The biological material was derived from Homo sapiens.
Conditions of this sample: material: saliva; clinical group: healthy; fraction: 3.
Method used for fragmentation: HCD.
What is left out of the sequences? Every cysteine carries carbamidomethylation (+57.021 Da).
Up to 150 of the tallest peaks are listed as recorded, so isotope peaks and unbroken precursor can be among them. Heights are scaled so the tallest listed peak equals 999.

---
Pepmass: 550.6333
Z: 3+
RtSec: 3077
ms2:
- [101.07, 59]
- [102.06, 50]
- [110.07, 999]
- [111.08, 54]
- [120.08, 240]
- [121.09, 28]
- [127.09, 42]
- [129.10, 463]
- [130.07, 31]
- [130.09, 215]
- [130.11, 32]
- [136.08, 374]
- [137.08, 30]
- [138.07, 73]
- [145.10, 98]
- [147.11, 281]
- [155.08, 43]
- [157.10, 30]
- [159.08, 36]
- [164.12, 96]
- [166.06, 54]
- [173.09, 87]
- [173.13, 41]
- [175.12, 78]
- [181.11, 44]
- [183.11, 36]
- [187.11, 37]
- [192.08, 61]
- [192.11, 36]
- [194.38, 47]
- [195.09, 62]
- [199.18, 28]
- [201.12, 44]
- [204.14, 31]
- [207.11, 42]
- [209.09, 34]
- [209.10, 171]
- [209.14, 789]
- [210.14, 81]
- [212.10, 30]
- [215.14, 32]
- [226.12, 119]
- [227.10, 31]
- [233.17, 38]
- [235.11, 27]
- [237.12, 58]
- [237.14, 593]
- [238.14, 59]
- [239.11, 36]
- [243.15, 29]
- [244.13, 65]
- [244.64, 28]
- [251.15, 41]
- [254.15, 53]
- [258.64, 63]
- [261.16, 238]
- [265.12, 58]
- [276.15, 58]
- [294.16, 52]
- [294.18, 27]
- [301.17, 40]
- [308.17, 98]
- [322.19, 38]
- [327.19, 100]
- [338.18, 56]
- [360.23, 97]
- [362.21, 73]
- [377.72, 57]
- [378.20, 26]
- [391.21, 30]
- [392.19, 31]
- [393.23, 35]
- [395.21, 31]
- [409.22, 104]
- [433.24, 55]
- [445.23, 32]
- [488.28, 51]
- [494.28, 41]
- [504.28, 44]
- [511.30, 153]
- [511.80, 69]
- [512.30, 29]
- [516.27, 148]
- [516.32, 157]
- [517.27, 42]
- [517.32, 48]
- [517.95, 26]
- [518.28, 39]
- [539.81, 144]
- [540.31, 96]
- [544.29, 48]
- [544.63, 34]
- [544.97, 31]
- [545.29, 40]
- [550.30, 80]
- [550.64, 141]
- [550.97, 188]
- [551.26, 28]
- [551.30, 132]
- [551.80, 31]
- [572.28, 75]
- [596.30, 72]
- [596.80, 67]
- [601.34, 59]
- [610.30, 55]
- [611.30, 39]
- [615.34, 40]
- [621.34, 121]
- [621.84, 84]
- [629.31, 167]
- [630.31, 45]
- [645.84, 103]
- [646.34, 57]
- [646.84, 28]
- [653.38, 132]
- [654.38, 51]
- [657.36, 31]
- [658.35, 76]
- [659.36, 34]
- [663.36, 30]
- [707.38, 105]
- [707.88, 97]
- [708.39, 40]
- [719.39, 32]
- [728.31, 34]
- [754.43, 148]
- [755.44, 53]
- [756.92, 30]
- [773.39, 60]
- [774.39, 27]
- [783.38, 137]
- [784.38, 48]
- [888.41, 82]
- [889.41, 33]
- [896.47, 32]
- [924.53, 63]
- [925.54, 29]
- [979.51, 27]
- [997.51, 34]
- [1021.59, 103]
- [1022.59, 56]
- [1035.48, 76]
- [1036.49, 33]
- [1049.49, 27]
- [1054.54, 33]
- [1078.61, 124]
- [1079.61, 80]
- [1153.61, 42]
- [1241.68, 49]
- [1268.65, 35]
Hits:
#1 HVTAYGPGLTHGVVNK, probability 99%
PTMs: none
Elemental formula: C74H116N22O21
Calculated monoisotopic mass: 1648.8685 Da
Precursor error: +5.8 ppm
Source protein: Filamin-A (FLNA, P21333)
Observed mass: 1648.878 Da
Residues whose order the peaks leave open: none
Ion assignments: 147.11: y1, 261.16: y2, 360.23: y3, 516.32: y5, 653.38: y6, 327.19: y6++, 754.43: y7, 377.72: y7++, 924.53: y9, 1021.59: y10, 511.30: y10++, 1078.61: y11, 539.81: y11++, 1241.68: y12, 621.34: y12++, 707.38: y14++, 756.92: y15++, 237.14: b2, 338.18: b3, 409.22: b4, 572.28: b5, 629.31: b6, 783.38: b8, 392.19: b8++, 896.47: b9, 997.51: b10, 596.30: b12++, 645.84: b13++, 129.10: y1-H2O, 130.09: y1-NH3, 243.15: y2-H2O, 244.13: y2-NH3, 391.21: b4-H2O, 979.51: b10-H2O, 209.14: a2, 544.29: a5, 544.63: prec-H2O+++, 550.64: prec+++, 127.09: int(GP-CO), 145.10: int(TA-CO), 155.08: int(GP), 157.10: int(GV), 173.09: int(TA), 173.13: int(VT-CO), 183.11: int(VT-H2O), 195.09: int(HG), 201.12: int(VT), 207.11: int(AY-CO), 212.10: int(GPG), 215.14: int(LT), 235.11: int(AY), 239.11: int(TH), 294.16: int(HGV), 393.23: int(HGVV), 395.21: int(THGV), 110.07: immonium H, 136.08: immonium Y, 111.08: immonium H isotope, 130.11: y1-H2O isotope, 137.08: immonium Y isotope, 210.14: a2 isotope, 238.14: b2 isotope, 511.80: y10++ isotope, 512.30: y10++ 2nd isotope, 517.32: y5 isotope, 540.31: y11++ isotope, 544.97: prec-H2O+++ isotope, 545.29: prec-H2O+++ 2nd isotope, 550.97: prec+++ isotope, 551.30: prec+++ 2nd isotope, 596.80: b12++ isotope, 621.84: y12++ isotope, 630.31: b6 isotope, 646.34: b13++ isotope, 646.84: b13++ 2nd isotope, 654.38: y6 isotope, 707.88: y14++ isotope, 708.39: y14++ 2nd isotope, 755.44: y7 isotope, 784.38: b8 isotope, 925.54: y9 isotope, 1022.59: y10 isotope, 1079.61: y11 isotope